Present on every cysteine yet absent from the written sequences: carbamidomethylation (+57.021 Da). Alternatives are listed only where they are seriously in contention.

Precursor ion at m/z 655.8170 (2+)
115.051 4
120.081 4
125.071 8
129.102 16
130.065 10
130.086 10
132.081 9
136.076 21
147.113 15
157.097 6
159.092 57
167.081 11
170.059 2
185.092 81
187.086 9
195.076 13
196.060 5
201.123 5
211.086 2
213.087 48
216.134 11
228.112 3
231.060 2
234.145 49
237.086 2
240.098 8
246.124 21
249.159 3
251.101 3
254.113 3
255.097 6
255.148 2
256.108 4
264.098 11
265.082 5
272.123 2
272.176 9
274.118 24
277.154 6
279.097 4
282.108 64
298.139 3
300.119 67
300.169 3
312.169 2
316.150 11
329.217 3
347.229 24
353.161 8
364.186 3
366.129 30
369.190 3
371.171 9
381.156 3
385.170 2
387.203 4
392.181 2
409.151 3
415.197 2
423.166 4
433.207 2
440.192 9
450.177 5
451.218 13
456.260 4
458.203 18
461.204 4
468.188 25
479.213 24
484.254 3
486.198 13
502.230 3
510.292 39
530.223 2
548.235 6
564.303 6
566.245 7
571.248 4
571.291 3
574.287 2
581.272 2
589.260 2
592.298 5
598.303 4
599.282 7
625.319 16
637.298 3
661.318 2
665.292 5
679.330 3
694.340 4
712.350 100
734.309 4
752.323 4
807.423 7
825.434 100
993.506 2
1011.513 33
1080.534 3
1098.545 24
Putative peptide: DPSWISDYLSK
Confidence: 99%
Mods: none; Monoisotopic mass: 1309.6190 Da; Cleavages seen: 10 of 10; Protein match: Nipsnap homolog 3A (NIPSNAP3B, A0A8P4KEW4); Protein's organism: Dicentrarchus labrax; Measured neutral mass: 1309.619 Da; Stretches of unproven order: none
Fragment assignments:
147.113,y1 +K
234.145,y2 +S
347.229,y3 +L
510.292,y4 +Y
625.319,y5 +D
712.350,y6 +S
825.434,y7 +I
1011.513,y8 +W
1098.545,y9 +S
598.303,y10 2+ +P
213.087,b2 +DP
300.119,b3 +S
486.198,b4 +W
599.282,b5 +I
129.102,y1-H2O
130.086,y1-NH3
216.134,y2-H2O
329.217,y3-H2O
694.340,y6-H2O
807.423,y7-H2O
993.506,y8-H2O
1080.534,y9-H2O
195.076,b2-H2O
282.108,b3-H2O
468.188,b4-H2O
581.272,b5-H2O
185.092,a2
272.123,a3
458.203,a4
571.291,a5
201.123,internal-IS
246.124,internal-SW-CO
249.159,internal-YL-CO
251.101,internal-DY-CO
256.108,internal-SW-H2O
272.176,internal-WI-CO
274.118,internal-SW
277.154,internal-YL
279.097,internal-DY
298.139,internal-ISD-H2O
300.169,internal-WI
316.150,internal-ISD
353.161,internal-PSW-H2O
364.186,internal-YLS
366.129,internal-SDY
369.190,internal-SWI-H2O
371.171,internal-PSW
387.203,internal-SWI
392.181,internal-DYL
479.213,internal-ISDY
484.254,internal-PSWI
502.230,internal-WISD
136.076,immonium Y
159.092,immonium W

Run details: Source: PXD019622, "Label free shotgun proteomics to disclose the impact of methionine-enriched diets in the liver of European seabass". The sample comes from Dicentrarchus labrax. European seabass juveniles were fed plant-based diets with four dietary methionine levels (0.77%, 1%, 1.36% and 1.66% w/w; 1% is the reference diet) for 85 days in triplicate tanks. Liver proteomes of three fish per tank (nine per diet) were compared by label-free shotgun proteomics to assess the hepatic response to methionine supplementation. Experimental condition: material: liver; time: 85 days of feeding. Digestion enzyme: trypsin. MS instrument: Q Exactive.